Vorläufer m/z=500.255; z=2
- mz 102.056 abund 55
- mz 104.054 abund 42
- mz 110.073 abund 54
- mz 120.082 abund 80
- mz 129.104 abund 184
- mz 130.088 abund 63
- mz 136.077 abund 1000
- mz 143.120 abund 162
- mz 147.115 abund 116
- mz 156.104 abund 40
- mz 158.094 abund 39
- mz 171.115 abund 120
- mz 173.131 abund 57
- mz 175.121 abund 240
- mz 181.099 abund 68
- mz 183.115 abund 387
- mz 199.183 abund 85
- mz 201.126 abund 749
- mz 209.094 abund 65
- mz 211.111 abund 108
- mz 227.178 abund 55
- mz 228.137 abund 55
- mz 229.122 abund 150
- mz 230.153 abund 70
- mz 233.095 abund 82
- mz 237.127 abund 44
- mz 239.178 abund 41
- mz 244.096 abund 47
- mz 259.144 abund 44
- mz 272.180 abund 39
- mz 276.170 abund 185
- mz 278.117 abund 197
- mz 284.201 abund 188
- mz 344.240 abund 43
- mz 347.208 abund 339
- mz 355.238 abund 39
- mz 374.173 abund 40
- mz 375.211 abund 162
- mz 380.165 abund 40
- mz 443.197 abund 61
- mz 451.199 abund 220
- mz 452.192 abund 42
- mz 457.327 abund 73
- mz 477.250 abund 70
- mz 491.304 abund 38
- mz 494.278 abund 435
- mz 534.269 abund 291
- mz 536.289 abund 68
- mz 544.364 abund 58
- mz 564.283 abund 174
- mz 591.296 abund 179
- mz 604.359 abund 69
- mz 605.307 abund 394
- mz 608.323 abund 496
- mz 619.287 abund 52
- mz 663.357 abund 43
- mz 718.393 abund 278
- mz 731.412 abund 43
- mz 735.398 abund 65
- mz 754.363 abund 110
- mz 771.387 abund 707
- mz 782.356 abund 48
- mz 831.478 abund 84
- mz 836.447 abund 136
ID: EVYNFATR
P(correct): 0.99
Mods: none
Theoretical neutral mass: 998.4821 Da
Share of listed intensity explained: 53%
Order taken from the database: E1-V2
Peak labels: a1 102.06, imm(F) 120.08, imm(Y) 136.08, y1-NH3 158.09, y1 175.12, a2 201.13, b2-H2O 211.11, b2 229.12, y2-NH3 259.14, y2 276.17, internal-YN 278.12, y3 347.21, b3-H2O 374.17, y4-NH3 477.25, y4 494.28, y5-NH3 591.30, y5 608.32, y6-NH3 754.36, y6 771.39

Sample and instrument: The sample: material: bacterial cells; medium: meat simulation medium; time: exponential growth phase. Protease: trypsin. Instrument: Q Exactive HF-X; fragmentation: HCD.